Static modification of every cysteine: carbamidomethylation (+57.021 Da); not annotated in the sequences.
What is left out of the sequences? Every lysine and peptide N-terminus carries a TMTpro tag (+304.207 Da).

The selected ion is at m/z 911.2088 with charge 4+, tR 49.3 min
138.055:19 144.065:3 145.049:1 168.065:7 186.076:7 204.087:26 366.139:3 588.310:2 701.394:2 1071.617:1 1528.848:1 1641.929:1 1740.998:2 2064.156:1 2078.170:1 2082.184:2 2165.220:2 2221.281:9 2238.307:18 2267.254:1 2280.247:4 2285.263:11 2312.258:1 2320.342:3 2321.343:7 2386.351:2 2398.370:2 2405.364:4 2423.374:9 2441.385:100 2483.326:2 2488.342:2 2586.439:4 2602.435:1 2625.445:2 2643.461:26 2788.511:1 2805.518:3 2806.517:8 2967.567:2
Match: GKANSTGTLVITNPTR with an N-glycan of about 1404 Da, composition not settled - fairly confident
Measured neutral mass: 3640.806 Da
Matched peaks:
138.055 19 HexNAc fragment
144.065 3 HexNAc fragment
145.049 1 ?
168.065 7 HexNAc-2H2O
186.076 7 HexNAc-H2O
204.087 26 HexNAc
366.139 3 HexHexNAc
588.310 2 y5
701.394 2 y6
1071.617 1 y10
1528.848 1 ?
1641.929 1 ?
1740.998 2 ?
2064.156 1 b15
2078.170 1 ?
2082.184 2 ?
2165.220 2 ?
2221.281 9 ?
2238.307 18 Y0
2267.254 1 ?
2280.247 4 ?
2285.263 11 ?
2312.258 1 ?
2320.342 3 ?
2321.343 7 ?
2386.351 2 ?
2398.370 2 ?
2405.364 4 ?
2423.374 9 ?
2441.385 100 Y1
2483.326 2 ?
2488.342 2 ?
2586.439 4 ?
2602.435 1 ?
2625.445 2 ?
2643.461 26 ?
2788.511 1 ?
2805.518 3 ?
2806.517 8 Y3
2967.567 2 ?

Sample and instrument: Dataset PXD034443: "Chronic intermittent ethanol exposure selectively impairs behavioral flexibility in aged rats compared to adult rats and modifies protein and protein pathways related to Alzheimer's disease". Sample organism: Rattus norvegicus. Sample conditions: material: hippocampus; time: young adult (8 weeks old at start); tmt mix: ethanol gavage and water gavage rats; fraction: 9. Proteolysis was carried out with trypsin. Run on Q Exactive HF.